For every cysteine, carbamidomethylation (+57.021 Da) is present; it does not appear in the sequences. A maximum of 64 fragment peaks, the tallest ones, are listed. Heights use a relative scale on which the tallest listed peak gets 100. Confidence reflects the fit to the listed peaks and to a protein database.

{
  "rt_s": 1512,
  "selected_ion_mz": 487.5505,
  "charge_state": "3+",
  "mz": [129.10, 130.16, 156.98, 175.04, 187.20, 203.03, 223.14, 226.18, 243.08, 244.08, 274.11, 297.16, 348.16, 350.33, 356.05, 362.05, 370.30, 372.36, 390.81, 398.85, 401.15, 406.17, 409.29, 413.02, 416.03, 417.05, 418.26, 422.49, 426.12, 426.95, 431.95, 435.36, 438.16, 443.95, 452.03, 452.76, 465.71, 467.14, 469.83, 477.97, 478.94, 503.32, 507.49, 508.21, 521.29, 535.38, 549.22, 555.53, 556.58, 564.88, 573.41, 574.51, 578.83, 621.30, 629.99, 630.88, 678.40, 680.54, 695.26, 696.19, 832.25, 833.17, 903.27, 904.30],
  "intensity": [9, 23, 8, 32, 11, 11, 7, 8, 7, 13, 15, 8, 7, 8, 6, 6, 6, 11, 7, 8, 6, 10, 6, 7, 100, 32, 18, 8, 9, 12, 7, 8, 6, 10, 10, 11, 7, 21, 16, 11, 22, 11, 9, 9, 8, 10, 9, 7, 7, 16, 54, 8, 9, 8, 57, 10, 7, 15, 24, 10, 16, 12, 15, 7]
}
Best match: TTLNQAHCEACR [0.99]
Mods: only the fixed ones; Chemical formula: C56H93N21O21S2; Mass error: +0.0 ppm; Cleavages seen: 8 of 11; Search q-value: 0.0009; Precursor neutral mass: 1459.630 Da; Order not fixed by the main ion series: N4-Q5, C8-E9, A10-C11
Peaks accounted for:
y1	175.04
b2	203.03
y5(2+)	348.16
y3	406.17
y7(2+)	452.03
y9(2+)	573.41
y10(2+)	629.99
y11(2+)	680.54
y5	695.26
y5 isotope	696.19
y6	832.25
y7	903.27
y7 isotope	904.30

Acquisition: Proteins were digested with trypsin. Fragment spectra were generated by HCD and measured on Orbitrap Fusion. Fragment tolerance: 0.5 m/z.